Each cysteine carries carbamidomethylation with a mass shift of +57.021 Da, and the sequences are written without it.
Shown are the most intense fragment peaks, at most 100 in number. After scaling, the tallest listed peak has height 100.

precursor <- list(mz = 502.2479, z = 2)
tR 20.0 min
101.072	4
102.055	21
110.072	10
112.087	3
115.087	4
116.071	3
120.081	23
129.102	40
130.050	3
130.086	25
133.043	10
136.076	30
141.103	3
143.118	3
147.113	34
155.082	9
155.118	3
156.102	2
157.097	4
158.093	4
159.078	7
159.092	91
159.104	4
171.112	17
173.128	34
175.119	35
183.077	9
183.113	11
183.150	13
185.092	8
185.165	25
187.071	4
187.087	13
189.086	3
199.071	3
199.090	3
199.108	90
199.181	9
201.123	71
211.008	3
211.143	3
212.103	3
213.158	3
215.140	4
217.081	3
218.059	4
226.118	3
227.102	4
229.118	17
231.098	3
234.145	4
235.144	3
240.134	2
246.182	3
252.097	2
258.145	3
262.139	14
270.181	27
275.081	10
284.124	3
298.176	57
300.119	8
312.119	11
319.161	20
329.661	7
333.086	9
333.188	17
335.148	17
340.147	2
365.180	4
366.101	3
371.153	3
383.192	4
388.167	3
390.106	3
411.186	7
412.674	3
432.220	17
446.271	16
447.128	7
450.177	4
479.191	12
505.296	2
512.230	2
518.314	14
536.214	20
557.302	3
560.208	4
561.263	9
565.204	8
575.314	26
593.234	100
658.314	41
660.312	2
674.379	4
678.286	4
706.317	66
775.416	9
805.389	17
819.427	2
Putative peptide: [+42.0106]-GVVLGGCGDK (prob. 99%)
Modifications: acetylation on the N-terminus
Chemical formula: C41H70N12O15S
Precursor mass error: +0.8 ppm
Bond coverage: 8 of 9
Observed mass: 1002.481 Da
Labelled peaks: y1-H2O 129.10, y1-NH3 130.09, imm. C(cam) 133.04, y1 147.11, a2 171.11, b2 199.11, y2 262.14, a3 270.18, int GGC 275.08, b3 298.18, y3 319.16, int CGD 333.09, int LGGC 388.17, int GCGD 390.11, y4 479.19, y5 536.21, y6 593.23, y7 706.32, y8 805.39

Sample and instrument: The sample was obtained from Homo sapiens. Conditions of this sample: run type: fraction series; material: post-mortem brain tissue; clinical group: dementia; fraction: ERLIC fraction 11. The digestion used trypsin. Tandem mass spectra were obtained by HCD.